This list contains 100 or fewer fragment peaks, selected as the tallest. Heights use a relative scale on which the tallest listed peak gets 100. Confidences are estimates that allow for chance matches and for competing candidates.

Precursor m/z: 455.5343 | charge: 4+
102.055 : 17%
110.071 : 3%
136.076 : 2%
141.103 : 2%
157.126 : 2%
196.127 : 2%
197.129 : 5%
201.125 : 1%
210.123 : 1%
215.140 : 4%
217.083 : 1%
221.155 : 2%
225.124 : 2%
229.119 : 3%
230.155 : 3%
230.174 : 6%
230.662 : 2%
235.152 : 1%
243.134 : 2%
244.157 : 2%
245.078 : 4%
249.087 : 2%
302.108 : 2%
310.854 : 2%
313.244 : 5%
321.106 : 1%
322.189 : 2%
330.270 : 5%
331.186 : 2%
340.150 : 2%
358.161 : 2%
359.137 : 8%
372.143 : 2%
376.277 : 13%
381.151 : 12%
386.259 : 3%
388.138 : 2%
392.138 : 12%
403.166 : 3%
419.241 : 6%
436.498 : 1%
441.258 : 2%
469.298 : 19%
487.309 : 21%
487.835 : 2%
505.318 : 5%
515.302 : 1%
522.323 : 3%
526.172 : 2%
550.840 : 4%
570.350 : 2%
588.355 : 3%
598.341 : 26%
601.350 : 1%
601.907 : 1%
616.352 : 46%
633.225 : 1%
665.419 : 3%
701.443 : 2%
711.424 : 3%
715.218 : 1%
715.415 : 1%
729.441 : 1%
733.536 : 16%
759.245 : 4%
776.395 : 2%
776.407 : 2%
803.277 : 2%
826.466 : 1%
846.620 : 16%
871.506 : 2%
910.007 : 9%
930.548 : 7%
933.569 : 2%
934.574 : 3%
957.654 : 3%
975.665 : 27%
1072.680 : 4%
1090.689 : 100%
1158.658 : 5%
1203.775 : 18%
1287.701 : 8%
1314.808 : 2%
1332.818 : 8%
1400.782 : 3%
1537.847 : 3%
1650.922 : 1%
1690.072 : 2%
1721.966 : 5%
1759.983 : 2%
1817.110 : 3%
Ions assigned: a1 = 102.06, int(LD-CO) = 201.13, int(EL-CO) = 215.14, int(DE-CO) = 217.08, int(EL-H2O) = 225.12, int(LD) = 229.12, b2-H2O++ = 235.15, int(EL) = 243.13, b2++ = 244.16, int(DE) = 245.08, int(ELD-H2O) = 340.15, int(ELD) = 358.16, y1 = 376.28, b2-H2O = 469.30, b2 = 487.31, a3 = 588.36, b3-H2O = 598.34, b3 = 616.35, a4 = 701.44, b4-H2O = 711.42, b4 = 729.44, y2 = 733.54, y3 = 846.62, y4-H2O = 957.65, y4 = 975.67, y5-H2O = 1072.68, y5 = 1090.69, y6 = 1203.78, y7-H2O = 1314.81, y7 = 1332.82, y8 = 1690.07
Possible sequences:
  EK(+229.16)ELDELK(+229.16)K(+229.16) [0.99]
Modified residues: a TMT 6/10/11-plex tag on K2, a TMT 6/10/11-plex tag on K8 and a TMT 6/10/11-plex tag on K9
Formula: C73[13C]12H146N15[15N]3O24
Calculated mass: 1818.1071 Da
Mass error: +0.5 ppm
Matched intensity: 66%
From protein: Sodium/potassium-transporting ATPase subunit alpha-2 (Atp1a2, Q6PIE5)
Residues: 27-35
Protein's organism: Mus musculus
Precursor neutral mass: 1818.108 Da
Order not fixed by the main ion series: none

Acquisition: This sample is of Mus musculus origin. Experimental condition: material: brain myelin; mixed conditions: wild type and FA2H knockout at 6, 13 and 17 months. The protein sample was treated with trypsin for digestion. Run on LTQ Orbitrap Velos. These are deconvoluted peaks, so an ion of higher charge, the precursor included, can appear at its 1+ m/z.